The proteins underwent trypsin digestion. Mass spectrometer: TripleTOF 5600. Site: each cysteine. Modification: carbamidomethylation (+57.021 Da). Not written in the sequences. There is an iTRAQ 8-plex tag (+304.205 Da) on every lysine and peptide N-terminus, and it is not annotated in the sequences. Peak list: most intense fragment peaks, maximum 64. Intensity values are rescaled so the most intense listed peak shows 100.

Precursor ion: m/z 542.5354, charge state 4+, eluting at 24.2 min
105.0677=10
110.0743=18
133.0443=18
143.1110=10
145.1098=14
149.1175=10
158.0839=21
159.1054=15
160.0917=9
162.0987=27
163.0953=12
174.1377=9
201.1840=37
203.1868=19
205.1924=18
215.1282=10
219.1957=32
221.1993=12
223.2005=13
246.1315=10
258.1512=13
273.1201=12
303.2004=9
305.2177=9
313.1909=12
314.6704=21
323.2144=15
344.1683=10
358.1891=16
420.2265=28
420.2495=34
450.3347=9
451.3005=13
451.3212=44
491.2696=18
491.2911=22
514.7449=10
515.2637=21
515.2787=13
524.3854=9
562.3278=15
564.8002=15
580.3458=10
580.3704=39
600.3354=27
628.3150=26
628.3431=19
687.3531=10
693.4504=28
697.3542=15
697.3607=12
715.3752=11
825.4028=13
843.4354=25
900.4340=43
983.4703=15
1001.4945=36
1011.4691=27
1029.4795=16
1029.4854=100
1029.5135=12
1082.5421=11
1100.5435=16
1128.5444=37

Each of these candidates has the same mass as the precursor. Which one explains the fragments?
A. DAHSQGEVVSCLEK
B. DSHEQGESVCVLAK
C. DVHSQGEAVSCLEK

A (DAHSQGEVVSCLEK). b and y ion matches: 12 for A, 1 for B and 4 for C.

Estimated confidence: 99%
Matched peaks:
y1 451.3212
y2 580.3704
y3 693.4504
b1 420.2495
b2 491.2696
b3 628.3431
b3²⁺ 314.6704
b4 715.3752
b4²⁺ 358.1891
b5 843.4354
b6 900.4340
b7 1029.4854
b8 1128.5444
b4-H2O 697.3542
b5-H2O 825.4028
b7-H2O 1011.4691
a3 600.3354
a7 1001.4945
int(SQG) 273.1201
imm H 110.0743
imm C(cam) 133.0443